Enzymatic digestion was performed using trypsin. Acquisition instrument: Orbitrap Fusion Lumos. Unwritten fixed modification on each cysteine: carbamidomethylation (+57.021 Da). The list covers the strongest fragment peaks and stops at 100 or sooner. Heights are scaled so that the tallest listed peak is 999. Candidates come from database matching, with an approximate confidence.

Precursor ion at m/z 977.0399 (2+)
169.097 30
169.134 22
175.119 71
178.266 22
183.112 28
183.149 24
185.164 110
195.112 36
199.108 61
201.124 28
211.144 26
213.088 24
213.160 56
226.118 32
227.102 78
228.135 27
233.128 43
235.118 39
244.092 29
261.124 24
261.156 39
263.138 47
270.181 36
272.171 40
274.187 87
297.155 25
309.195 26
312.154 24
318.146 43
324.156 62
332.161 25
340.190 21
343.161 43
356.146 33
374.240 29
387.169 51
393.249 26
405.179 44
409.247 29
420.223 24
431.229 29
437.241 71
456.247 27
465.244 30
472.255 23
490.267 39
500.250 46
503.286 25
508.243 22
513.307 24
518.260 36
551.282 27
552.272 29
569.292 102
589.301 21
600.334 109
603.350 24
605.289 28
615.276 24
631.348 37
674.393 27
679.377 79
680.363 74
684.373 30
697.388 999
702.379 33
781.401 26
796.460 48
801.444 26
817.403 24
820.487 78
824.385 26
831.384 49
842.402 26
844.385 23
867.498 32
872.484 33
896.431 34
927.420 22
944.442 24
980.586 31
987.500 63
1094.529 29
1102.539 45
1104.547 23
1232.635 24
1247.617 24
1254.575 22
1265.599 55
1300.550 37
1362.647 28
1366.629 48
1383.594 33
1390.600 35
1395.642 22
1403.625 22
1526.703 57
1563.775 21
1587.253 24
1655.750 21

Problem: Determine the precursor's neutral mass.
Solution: 1952.065 Da, i.e. (m/z − 1.00728) × 2.

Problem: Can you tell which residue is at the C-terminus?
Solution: That is lysine (K).

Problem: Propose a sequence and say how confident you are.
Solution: IVGADPYGSILAVPPELNK
Estimated probability: 99%
Close rivals: none

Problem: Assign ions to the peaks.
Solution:
697.388  y6
185.164  a2
600.334  y5
679.377  y6-H2O
680.363  y6-NH3
437.241  internal PPEL
324.156  internal PPE
213.160  b2
796.460  y7
405.179  internal PYGS
318.146  internal PYG
343.161  internal VGAD
261.156  y2
631.348  internal PYGSIL
518.260  internal PYGSI
270.181  b3
867.498  y8
980.586  y9
374.240  y3
244.092  internal GAD
551.282  internal PPELN
456.247  b5
228.135  internal VGA
842.402  b9-H2O
503.286  y4
340.190  internal PEL

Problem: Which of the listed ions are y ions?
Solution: y2, y3, y4, y5, y6, y7, y8 and y9.